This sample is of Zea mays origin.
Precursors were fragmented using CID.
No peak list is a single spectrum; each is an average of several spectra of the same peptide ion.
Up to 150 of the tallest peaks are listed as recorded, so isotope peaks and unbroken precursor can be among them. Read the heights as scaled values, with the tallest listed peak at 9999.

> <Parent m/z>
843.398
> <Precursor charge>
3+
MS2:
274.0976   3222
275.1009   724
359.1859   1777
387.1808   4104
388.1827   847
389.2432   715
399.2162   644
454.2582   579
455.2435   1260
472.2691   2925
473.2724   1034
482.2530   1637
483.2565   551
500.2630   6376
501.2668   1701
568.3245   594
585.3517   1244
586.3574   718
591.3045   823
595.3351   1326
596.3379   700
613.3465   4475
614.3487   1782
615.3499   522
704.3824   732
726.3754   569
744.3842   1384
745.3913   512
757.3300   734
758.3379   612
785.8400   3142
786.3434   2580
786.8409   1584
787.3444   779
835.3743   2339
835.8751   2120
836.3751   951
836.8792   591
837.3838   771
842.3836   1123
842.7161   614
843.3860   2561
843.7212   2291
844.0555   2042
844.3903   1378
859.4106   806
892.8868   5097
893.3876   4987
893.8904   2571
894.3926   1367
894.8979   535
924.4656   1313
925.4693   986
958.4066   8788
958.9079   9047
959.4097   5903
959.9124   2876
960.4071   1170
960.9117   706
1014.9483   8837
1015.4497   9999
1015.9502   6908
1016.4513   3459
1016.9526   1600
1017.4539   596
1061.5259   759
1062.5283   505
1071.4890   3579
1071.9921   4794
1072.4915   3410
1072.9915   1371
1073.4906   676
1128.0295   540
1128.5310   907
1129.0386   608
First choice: TGDLLLMDVGC(cam)EYHGYLSDLTR
Estimated confidence: 0.99
Calculated mass: 2527.1723 Da
Residues whose order the peaks leave open: T1-D3, C11-Y13, G15-Y16, S18-D19, L20-R22
Interpreted peaks:
274.10 → b3
275.10 → b3 isotope
359.19 → a4
387.18 → b4
388.18 → b4 isotope
389.24 → y3
399.22 → int GDLL
472.27 → a5
473.27 → a5 isotope
482.25 → b5-H2O
483.26 → b5-H2O isotope
500.26 → b5
501.27 → b5 isotope
585.35 → a6
586.36 → a6 isotope
591.30 → y5
595.34 → b6-H2O
596.34 → b6-H2O isotope
613.35 → b6
614.35 → b6 isotope
615.35 → b6 2nd isotope
704.38 → y6
726.38 → b7-H2O
744.38 → b7
745.39 → b7 isotope
757.33 → y12 2+
785.84 → y13 2+
786.34 → y13 2+ isotope
786.84 → y13 2+ 2nd isotope
787.34 → y13 2+ 3rd isotope
835.37 → y14 2+
835.88 → y14 2+ isotope
836.38 → y14 2+ 2nd isotope
836.88 → y14 2+ 3rd isotope
843.39 → p 3+
843.72 → p 3+ isotope
844.06 → p 3+ 2nd isotope
844.39 → p 3+ 3rd isotope
859.41 → b8
892.89 → y15 2+
893.39 → y15 2+ isotope
893.89 → y15 2+ 2nd isotope
894.39 → y15 2+ 3rd isotope
924.47 → y8
925.47 → y8 isotope
958.41 → y16 2+
958.91 → y16 2+ isotope
959.41 → y16 2+ 2nd isotope
959.91 → y16 2+ 3rd isotope
1014.95 → y17 2+
1015.45 → y17 2+ isotope
1015.95 → y17 2+ 2nd isotope
1016.45 → y17 2+ 3rd isotope
1061.53 → y9
1062.53 → y9 isotope
1071.49 → y18 2+
1071.99 → y18 2+ isotope
1072.49 → y18 2+ 2nd isotope
1072.99 → y18 2+ 3rd isotope
1128.03 → y19 2+
1128.53 → y19 2+ isotope
1129.04 → y19 2+ 2nd isotope